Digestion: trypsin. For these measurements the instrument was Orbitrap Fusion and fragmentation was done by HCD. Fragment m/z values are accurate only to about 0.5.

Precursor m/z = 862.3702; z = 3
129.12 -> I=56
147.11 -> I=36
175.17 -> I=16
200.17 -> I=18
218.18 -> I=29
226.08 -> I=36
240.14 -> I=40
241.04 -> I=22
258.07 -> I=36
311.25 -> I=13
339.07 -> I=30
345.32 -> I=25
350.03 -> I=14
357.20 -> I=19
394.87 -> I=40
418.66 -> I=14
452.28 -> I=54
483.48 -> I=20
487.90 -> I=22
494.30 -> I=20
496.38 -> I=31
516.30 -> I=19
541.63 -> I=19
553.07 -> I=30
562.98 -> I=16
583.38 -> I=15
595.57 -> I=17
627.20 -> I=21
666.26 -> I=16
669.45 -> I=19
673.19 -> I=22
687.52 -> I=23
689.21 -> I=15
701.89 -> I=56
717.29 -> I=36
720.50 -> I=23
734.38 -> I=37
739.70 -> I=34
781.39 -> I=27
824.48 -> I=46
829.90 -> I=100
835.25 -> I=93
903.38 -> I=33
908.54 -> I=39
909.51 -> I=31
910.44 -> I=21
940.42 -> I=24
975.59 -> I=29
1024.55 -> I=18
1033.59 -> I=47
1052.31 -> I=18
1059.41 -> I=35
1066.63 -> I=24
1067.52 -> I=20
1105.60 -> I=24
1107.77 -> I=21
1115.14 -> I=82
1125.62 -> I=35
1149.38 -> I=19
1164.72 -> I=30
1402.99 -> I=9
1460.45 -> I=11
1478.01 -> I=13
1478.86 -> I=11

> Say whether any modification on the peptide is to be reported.
The answer is no.

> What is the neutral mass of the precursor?
2584.089 Da, calculated as (m/z − 1.00728) × 3.

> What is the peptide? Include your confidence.
EQVYDAMAEDQRAPDDTSESEAK [very high, 99%]

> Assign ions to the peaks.
129.12 y1-H2O, 147.11 y1, 200.17 y2-H2O, 218.18 y2, 240.14 b2-H2O, 258.07 b2, 339.07 b3-H2O, 357.20 b3, 717.29 y13++, 908.54 b8, 940.42 y17++, 1024.55 y19-H2O++, 1033.59 y19++, 1115.14 y20++, 1149.38 y11, 1164.72 y21++

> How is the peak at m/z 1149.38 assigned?
The peak at m/z 1149.38 is the ion y11, which here means the last 11 residues (APDDTSESEAK), charge 1+.

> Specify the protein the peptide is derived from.
Histone-binding protein N1/N2 (P06180), residues 138 to 160 (not unique: other genes encoding it, 2).